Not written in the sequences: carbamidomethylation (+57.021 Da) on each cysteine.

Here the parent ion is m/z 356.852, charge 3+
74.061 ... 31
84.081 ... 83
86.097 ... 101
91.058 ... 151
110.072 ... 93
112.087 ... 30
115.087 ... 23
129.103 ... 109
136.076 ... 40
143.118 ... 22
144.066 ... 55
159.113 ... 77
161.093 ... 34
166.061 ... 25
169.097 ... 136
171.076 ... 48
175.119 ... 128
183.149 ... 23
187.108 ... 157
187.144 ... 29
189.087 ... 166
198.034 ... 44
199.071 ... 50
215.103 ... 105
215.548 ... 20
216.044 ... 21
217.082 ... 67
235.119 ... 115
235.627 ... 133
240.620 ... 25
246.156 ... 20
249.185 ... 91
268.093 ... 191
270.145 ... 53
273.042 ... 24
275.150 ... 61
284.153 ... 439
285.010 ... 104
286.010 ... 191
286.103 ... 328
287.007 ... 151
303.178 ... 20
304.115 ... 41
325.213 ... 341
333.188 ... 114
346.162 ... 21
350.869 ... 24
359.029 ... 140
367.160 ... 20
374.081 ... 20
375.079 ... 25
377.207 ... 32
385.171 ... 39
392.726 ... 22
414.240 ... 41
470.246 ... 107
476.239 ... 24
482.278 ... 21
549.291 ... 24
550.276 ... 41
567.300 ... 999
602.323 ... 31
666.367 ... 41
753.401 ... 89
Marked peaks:
| m/z | ion |
|---|---|
| 175.119 | y1 |
| 246.156 | y2 |
| 333.188 | y3 |
| 470.246 | y4 |
| 235.627 | y4^2 |
| 567.300 | y5 |
| 284.153 | y5^2 |
| 666.367 | y6 |
| 753.401 | y7 |
| 377.207 | y7^2 |
| 215.103 | b2 |
| 549.291 | y5-18 |
| 550.276 | y5-17 |
| 275.150 | y5-18^2 |
| 476.239 | y9-18^2 |
| 385.171 | b4-18 |
| 187.108 | a2 |
| 161.093 | TS-28 internal |
| 171.076 | TS-18 internal |
| 189.087 | TS internal |
| 199.071 | DT-18 internal |
| 217.082 | DT internal |
| 235.119 | PH internal |
| 286.103 | DTS-18 internal |
| 304.115 | DTS internal |
| 74.061 | imm(T) |
| 110.072 | imm(H) |
| 112.087 | imm(R-17) |
Likeliest peptide: VDTSVPHSAR (0.99)
Modified residues: none | Theoretical neutral mass: 1067.5360 Da | Share of listed intensity explained: 59% | Bond coverage: 8 of 9 | Protein: S-adenosyl methyltransferase (FRAAL0152, Q0RUB2) | Position in protein: 24-33 | Protein's organism: Frankia alni | Measured neutral mass: 1067.534 Da

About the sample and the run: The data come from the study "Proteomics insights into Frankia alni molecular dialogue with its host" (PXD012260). The sample derives from Frankia alni ACN14a. Sample details: strain: ACN14a. Proteins were proteolysed with trypsin. The instrument used was Q Exactive.